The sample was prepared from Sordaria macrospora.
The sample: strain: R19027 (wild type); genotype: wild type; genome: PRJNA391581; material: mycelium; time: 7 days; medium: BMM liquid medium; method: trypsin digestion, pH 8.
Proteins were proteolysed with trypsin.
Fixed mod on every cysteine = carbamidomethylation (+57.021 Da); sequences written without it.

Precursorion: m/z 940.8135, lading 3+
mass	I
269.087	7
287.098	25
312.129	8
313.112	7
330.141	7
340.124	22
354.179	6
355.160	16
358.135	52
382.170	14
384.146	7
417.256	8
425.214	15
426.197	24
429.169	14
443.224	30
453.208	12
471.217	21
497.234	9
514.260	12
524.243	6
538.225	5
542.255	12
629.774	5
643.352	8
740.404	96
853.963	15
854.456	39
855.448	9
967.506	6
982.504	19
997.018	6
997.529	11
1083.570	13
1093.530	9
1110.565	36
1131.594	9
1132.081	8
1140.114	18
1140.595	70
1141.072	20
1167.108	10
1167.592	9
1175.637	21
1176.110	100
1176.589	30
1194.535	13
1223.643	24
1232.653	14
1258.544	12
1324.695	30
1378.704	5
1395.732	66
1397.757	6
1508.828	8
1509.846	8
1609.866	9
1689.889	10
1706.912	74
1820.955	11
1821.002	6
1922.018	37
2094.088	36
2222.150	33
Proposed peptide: GGGDAIAGGATATNPTIATLQQNPPENKR
Posterior probability: 99%
Monoisotopic mass: 2819.4162 Da
Error: +0.9 ppm
Cleavages seen: 21 of 28
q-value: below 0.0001
Protein: Kinesin-like protein (SMACR_04781, A0A8S9A8R2)
Residues: 890-918
Protein's organism: Sordaria macrospora
Observed mass: 2819.419 Da
Residues whose order the peaks leave open: G1-D4, G9-A10, P25-E26, N27-R29
Assignments: 417.256 -> y3, 643.352 -> y5, 740.404 -> y6, 854.456 -> y7, 982.504 -> y8, 1110.565 -> y9, 1223.643 -> y10, 1324.695 -> y11, 1395.732 -> y12, 1508.828 -> y13, 1609.866 -> y14, 1706.912 -> y15, 853.963 -> y15(2+), 1820.955 -> y16, 1922.018 -> y17, 997.018 -> y18(2+), 2094.088 -> y19, 2222.150 -> y21, 287.098 -> b4, 358.135 -> b5, 471.217 -> b6, 542.255 -> b7, 1093.530 -> y9-NH3, 1378.704 -> y12-NH3, 1689.889 -> y15-NH3, 269.087 -> b4-H2O, 340.124 -> b5-H2O, 453.208 -> b6-H2O, 524.243 -> b7-H2O, 1194.535 -> b15-NH3, 330.141 -> a5, 443.224 -> a6, 514.260 -> a7